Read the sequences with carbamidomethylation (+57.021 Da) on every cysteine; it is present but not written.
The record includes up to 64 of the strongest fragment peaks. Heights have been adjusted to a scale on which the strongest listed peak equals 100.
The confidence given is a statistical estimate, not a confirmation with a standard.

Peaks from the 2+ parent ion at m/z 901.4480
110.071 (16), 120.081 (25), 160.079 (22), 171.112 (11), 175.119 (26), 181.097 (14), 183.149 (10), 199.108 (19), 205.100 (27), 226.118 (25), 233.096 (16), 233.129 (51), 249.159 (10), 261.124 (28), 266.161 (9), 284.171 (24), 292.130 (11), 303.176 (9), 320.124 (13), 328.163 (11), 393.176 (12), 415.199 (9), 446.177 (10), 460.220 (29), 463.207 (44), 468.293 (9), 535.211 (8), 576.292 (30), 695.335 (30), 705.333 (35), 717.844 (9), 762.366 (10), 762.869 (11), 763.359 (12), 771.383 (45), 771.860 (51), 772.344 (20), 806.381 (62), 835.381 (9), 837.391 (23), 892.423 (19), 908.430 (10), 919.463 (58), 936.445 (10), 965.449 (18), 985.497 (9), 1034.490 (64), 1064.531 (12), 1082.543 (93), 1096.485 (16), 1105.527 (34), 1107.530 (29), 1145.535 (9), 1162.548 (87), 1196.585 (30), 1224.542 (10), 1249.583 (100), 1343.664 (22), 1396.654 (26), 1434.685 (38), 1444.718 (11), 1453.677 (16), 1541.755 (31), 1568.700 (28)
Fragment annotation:
y2	284.171
y4	468.293
y9	985.497
y10	1082.543
y11	1196.585
y12	1343.664
y13	1444.718
y14	1541.755
y14++	771.383
b2	261.124
y2-H2O	266.161
y10-H2O	1064.531
y14-H2O++	762.366
y14-NH3++	762.869
a2	233.129
p-H2O++	892.423
int(PTFN)	460.220
H immonium	110.071
F immonium	120.081
Rank 1: PYPTFNPSSDVEALHK 0.99
Modified residues: none | Mass error: +7.3 ppm | Share of listed intensity explained: 30% | Observed mass: 1800.881 Da | Peptide ends: one end was not made by the enzyme

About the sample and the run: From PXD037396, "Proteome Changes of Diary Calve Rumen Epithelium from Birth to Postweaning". The sample analysed here came from Bos taurus. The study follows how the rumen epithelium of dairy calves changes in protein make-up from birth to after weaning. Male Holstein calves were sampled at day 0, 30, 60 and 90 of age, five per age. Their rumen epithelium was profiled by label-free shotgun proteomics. Experimental condition: strain: Holstein; material: rumen epithelium. The proteins underwent trypsin digestion. The spectra come from Q Exactive HF, and fragmentation was by HCD.